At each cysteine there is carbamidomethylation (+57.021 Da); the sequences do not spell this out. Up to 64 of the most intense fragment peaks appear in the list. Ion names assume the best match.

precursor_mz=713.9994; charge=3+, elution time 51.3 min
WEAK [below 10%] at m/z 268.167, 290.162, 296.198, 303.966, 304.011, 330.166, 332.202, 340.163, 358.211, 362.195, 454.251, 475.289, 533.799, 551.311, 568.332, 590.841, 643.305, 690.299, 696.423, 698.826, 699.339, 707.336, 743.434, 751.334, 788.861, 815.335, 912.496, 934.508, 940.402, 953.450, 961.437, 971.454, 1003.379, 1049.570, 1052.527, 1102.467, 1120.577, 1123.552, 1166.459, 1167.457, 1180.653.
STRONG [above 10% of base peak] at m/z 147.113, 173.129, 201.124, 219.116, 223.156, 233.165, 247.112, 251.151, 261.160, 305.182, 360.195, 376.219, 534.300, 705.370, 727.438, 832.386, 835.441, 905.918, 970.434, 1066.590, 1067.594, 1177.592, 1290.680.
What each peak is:
147.113  y1
358.211  y4
912.496  y9
643.305  y12²⁺
707.336  y13²⁺
788.861  y14²⁺
832.386  y15²⁺
905.918  y16²⁺
970.434  y17²⁺
201.124  b2
330.166  b3
698.826  y13-NH3²⁺
961.437  y17-H2O²⁺
173.129  a2
Peptide call: SLEFSYQEDEPARETGPGK
Reliability: 0.99
Could also be: none in contention
Matched intensity: 17%
Cleavages seen: 9 of 18
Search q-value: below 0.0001
Source protein: Lactoperoxidase (PXDN, A0A3Q1LMN6)
Position in protein: 1334-1352
Organism: Bos taurus
Observed mass: 2138.976 Da
Residues whose order the peaks leave open: S1-L2, E8-E10, P11-T15, G16-G18
Likely co-fragmented peptide: HLGGEVSCLVAGTK/2 at m/z 714.37, with b2 251.151, y3 305.182, y4 376.219, y5 475.289, y8 835.441, y9 934.508, b9 953.450, b10 1052.527, y11 1120.577, b11 1123.552, y12 1177.592, y13 1290.680

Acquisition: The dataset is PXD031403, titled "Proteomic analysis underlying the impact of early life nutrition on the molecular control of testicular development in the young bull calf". Origin (species): Bos taurus. Sample details: material: testes parenchyma. The digestion used trypsin. Instrument: Q Exactive; fragmentation: HCD.